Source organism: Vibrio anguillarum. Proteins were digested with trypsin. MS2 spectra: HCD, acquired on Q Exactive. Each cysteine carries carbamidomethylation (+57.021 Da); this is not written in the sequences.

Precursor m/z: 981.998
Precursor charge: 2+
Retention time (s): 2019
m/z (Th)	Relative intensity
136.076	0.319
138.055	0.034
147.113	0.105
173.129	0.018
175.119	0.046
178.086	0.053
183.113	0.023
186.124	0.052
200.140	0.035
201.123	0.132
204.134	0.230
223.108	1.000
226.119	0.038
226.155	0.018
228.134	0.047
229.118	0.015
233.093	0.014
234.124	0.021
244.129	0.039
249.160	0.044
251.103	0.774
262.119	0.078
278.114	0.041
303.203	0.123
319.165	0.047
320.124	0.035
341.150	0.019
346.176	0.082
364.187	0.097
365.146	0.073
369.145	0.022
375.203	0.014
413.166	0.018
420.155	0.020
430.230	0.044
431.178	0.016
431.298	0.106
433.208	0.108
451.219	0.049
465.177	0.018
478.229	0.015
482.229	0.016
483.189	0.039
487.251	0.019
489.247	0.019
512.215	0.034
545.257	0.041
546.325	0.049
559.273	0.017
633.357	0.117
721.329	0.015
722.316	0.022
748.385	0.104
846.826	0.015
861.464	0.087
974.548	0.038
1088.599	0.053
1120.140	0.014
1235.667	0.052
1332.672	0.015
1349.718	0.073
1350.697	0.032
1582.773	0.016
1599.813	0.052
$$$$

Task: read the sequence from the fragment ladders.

For the precursor at m/z 981.998 in charge state 2+, the neutral mass is 1961.981 Da.

y-ion series, C-terminus onward, starting at 19.018 (water plus a proton):
y1 147.113: +128.095 = K
y2 204.134: +57.021 = G
y3 303.203: +99.069 = V
y4 431.298: +128.095 = K
y5 546.325: +115.027 = D
y6 633.357: +87.032 = S
y7 748.385: +115.028 = D
y8 861.464: +113.079 = L/I
y9 974.548: +113.084 = L/I
y10 1088.599: +114.051 = N
y11 1235.667: +147.068 = F
y12 1349.718: +114.051 = N
y14 1599.813: +250.095 = a gap that fits S + Y (order open)
Step from the final y ion to the whole peptide (MH+): 363.18 = a stretch that the mass alone does not identify

b ladder, read from the N-terminal end, beginning with a proton (1.007):
b2 251.103: +250.096 = a gap that fits S + Y (order open)
b3 364.187: +113.084 = L/I
b4 451.219: +87.032 = S

Given the precursor mass, the b ion at 451.219 and the y ion at 1349.718 break bonds that are 163.06 apart: Y

Reading, N- to C-terminus: [250.096 Da]LSYNFNLLDSDKVGK (unresolved stretches are given as masses). Read L as L or I.

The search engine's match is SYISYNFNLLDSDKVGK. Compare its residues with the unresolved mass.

250.096: SY, 250.095 by calculation
The whole peptide comes to 1961.973 Da, against 1961.981 measured.

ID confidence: confident
Fragment ions:
223.11: a2
251.10: b2
136.08: immonium Y
204.13: y2
201.12: int(IS)
303.20: y3
633.36: y6
433.21: b4-18
431.30: y4
147.11: y1
748.39: y7
364.19: b3
861.46: y8
346.18: b3-18
262.12: int(NF)
365.15: int(SYN)
1349.72: y12
1088.60: y10
186.12: y2-18
1235.67: y11
1599.81: y14
451.22: b4
546.33: y5
228.13: int(NL)
430.23: int(SDKV)
278.11: int(YN)
244.13: int(DK)
974.55: y9
200.14: int(NL-28)
512.22: int(SYNF)
183.11: int(IS-18)
234.12: int(NF-28)
489.25: int(NFNL)
173.13: int(IS-28)
431.18: int(LDSD)
1582.77: y14-17
478.23: int(ISYN)
1332.67: y12-17
229.12: int(LD)
233.09: b2-18
375.20: int(FNL)